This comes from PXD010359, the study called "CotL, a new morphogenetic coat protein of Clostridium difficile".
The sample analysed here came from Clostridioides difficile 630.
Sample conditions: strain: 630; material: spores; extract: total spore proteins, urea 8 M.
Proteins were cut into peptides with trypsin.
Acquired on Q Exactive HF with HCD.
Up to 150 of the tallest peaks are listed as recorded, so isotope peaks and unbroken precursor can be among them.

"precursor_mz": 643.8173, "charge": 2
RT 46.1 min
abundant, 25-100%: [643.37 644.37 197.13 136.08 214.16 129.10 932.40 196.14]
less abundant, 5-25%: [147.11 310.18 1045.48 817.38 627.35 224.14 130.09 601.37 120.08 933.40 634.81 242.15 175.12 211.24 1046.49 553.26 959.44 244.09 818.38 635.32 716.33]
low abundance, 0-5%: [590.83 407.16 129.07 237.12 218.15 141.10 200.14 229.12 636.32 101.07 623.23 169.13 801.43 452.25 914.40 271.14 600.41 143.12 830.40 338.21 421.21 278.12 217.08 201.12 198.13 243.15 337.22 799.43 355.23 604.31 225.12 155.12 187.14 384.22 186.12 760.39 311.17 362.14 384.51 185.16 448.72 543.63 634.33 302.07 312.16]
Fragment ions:
136.08,imm Y
214.16,a2
129.10,y1-H2O
932.40,y7
147.11,y1
310.18,y2
1045.48,y8
817.38,y6
224.14,b2-H2O
130.09,y1-NH3
933.40,y7 isotope
634.81,p-H2O^2+
242.15,b2
1046.49,y8 isotope
553.26,y4
959.44,b8-H2O
244.09,internal-NE
818.38,y6 isotope
635.32,p-H2O^2+ isotope
716.33,y5
407.16,internal-YNE
229.12,internal-ID
101.07,a1
452.25,b4-H2O
914.40,y7-H2O
830.40,b7-H2O
338.21,b3-NH3
421.21,y3-H2O
217.08,internal-DT
201.12,internal-ID-CO
337.22,b3-H2O
355.23,b3
225.12,b2-NH3
Call: QLIDTYNEYK (prob. 0.99)
Theoretical neutral mass: 1285.6190 Da | Precursor error: +0.8 ppm | Bond coverage: 7 of 9 | Measured neutral mass: 1285.620 Da | Residues whose order the peaks leave open: Q1-L2, N7-E8